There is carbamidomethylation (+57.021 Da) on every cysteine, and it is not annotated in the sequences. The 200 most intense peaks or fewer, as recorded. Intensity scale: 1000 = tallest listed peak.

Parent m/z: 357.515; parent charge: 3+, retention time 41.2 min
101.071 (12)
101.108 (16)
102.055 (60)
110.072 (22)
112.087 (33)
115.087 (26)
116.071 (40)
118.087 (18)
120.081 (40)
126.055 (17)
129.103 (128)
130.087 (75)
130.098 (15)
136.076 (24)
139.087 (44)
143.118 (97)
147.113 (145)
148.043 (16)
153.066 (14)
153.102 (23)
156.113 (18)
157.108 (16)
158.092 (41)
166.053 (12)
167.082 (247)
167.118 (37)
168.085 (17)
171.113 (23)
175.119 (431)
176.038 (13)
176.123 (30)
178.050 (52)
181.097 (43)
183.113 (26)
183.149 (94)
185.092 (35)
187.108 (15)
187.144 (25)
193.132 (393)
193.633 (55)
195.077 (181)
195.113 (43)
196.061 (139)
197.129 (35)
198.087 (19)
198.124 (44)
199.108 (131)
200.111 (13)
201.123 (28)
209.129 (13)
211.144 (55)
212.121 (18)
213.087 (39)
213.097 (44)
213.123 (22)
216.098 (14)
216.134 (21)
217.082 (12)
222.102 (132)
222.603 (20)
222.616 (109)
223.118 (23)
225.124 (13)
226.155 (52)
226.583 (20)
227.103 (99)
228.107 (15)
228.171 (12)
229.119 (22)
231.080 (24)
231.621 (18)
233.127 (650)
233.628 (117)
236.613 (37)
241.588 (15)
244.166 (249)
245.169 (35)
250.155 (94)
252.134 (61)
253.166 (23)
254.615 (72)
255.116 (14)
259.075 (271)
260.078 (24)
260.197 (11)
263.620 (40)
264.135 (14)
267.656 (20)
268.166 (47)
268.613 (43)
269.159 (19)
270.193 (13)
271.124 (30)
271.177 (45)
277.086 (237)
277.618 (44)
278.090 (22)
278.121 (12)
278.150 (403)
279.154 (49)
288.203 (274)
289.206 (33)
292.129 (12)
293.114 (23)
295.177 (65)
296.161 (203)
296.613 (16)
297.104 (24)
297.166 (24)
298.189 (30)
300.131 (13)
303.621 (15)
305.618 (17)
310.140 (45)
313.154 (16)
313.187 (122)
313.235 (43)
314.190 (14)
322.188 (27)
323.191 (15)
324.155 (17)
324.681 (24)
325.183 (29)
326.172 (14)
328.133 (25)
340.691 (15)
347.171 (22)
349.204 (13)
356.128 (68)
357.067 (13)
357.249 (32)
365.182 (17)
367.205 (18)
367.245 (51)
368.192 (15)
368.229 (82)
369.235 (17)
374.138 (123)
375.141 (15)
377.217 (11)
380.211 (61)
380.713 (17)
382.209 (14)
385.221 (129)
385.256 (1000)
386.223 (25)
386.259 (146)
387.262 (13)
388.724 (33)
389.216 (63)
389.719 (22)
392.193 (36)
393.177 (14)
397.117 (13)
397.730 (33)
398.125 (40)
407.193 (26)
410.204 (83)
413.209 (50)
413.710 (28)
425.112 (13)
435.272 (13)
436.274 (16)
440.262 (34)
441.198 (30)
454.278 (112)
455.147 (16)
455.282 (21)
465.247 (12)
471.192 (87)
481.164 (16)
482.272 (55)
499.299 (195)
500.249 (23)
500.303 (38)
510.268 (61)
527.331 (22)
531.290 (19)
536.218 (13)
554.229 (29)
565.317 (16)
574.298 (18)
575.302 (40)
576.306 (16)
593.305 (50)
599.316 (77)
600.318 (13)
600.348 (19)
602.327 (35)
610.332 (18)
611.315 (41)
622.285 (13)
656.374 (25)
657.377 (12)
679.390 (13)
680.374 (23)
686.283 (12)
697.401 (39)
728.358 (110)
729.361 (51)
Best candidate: EM[+15.9949]PPTNPIR - very strong, 99%
Molecular formula: C45H75N13O15S
Calculated mass: 1069.5226 Da
Explained intensity: 44%
Taxon: Homo sapiens
Precursor neutral mass: 1069.523 Da
Peak identities: y1 (175.119) | y2 (288.203) | y3 (385.256) | y3++ (193.132) | y4 (499.299) | y4++ (250.155) | y5 (600.348) | y6 (697.401) | y6++ (349.204) | y7++ (397.730) | b2 (277.086) | b3 (374.138) | b4 (471.192) | b6 (686.283) | y1-H2O (157.108) | y1-NH3 (158.092) | y2-H2O (270.193) | y2-NH3 (271.177) | y3-H2O (367.245) | y3-NH3 (368.229) | y4-NH3 (482.272) | y6-H2O (679.390) | y6-NH3 (680.374) | y6-NH3++ (340.691) | y7-H2O++ (388.724) | y7-NH3++ (389.216) | b2-CH4SO (213.087) | b2-H2O (259.075) | b3-CH4SO (310.140) | b4-CH4SO (407.193) | b5-H2O (554.229) | b6-CH4SO (622.285) | a1 (102.055) | internal-PPT-H2O (278.150) | internal-PPT (296.161) | internal-PPTN (410.204) | immonium R-NH3 (112.087) | y1 13C (176.123) | y3++ 13C (193.633) | b2-H2O 13C (260.078) | b2 13C (278.090) | internal-PPT-H2O 13C (279.154) | y2 13C (289.206) | internal-PPT 13C (297.166) | y3-NH3 13C (369.235) | b3 13C (375.141) | y3 13C (386.259) | y3 13C2 (387.262) | y7-NH3++ 13C (389.719) | y4 13C (500.303)

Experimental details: Sample species: Homo sapiens. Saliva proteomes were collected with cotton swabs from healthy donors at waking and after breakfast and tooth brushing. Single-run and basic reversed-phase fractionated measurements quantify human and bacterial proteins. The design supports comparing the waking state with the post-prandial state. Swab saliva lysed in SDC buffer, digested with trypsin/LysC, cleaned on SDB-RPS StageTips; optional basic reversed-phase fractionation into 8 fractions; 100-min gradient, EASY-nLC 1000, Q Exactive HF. Sample details: material: saliva; clinical group: healthy; fraction: 4. The peptides result from digestion with trypsin. Peptide fragmentation: HCD.